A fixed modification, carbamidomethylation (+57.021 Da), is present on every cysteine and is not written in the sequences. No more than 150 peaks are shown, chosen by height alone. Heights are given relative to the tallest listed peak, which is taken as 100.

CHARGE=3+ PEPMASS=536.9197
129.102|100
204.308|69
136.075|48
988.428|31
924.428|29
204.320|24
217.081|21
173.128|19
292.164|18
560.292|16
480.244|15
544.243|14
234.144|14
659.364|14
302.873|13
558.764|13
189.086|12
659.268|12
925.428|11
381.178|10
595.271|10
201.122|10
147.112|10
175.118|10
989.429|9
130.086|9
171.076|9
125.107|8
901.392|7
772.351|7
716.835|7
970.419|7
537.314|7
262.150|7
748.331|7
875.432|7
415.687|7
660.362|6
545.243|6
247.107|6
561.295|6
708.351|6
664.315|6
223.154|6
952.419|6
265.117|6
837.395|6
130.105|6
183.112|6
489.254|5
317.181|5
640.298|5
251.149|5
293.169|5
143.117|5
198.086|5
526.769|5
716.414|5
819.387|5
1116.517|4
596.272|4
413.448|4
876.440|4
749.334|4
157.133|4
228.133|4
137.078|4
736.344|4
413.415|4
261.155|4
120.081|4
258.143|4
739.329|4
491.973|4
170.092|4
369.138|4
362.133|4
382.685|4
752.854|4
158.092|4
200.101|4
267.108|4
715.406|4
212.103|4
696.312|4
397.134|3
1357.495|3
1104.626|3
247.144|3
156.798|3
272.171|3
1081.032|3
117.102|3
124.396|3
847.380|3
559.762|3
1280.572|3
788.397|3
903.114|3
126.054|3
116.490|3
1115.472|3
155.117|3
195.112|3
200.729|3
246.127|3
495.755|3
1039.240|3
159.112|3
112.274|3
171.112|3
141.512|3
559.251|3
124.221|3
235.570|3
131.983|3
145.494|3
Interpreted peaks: y1-18 = 129.102, y1-17 = 130.086, y1-18 isotope = 130.105, immonium Y = 136.075, immonium Y isotope = 137.078, y1 = 147.112, a2 = 173.128, b2-18 = 183.112, b2 = 201.122, y2 = 234.144, y3-64 = 317.181, y3 = 381.178, y4-64 = 480.244, y4 = 544.243, y4 isotope = 545.243, y9^2+ = 558.764, y5-64 = 595.271, y5-64 isotope = 596.272, y10^2+ = 640.298, y5 = 659.268, b6 = 708.351, y12-18^2+ = 739.329, y12^2+ = 748.331, y6 = 772.351, b7-18 = 819.387, b7 = 837.395, y7 = 901.392, y8-64 = 924.428, y8-64 isotope = 925.428, y8-18 = 970.419, y8 = 988.428, y8 isotope = 989.429, y9 = 1116.517
Interpretation: LSEYKSELDYM(+15.99)SK
Certainty: confident
Mods: oxidation on M11; Elemental formula: C70H109N15O26S; Calculated mass: 1607.7389 Da; Precursor mass error: -1.0 ppm; Explained intensity: 47%; Bond coverage: 12 of 12; Protein match: Titin (Ttn, A2ASS6); Residues: 34004-34016

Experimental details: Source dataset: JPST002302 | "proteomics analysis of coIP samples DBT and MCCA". Species sampled: Mus musculus. Recorded for this sample: treatment: anti-MCCA antibody pull-down. The digesting enzyme was trypsin. The instrument in this experiment was Q Exactive; ions were fragmented by HCD.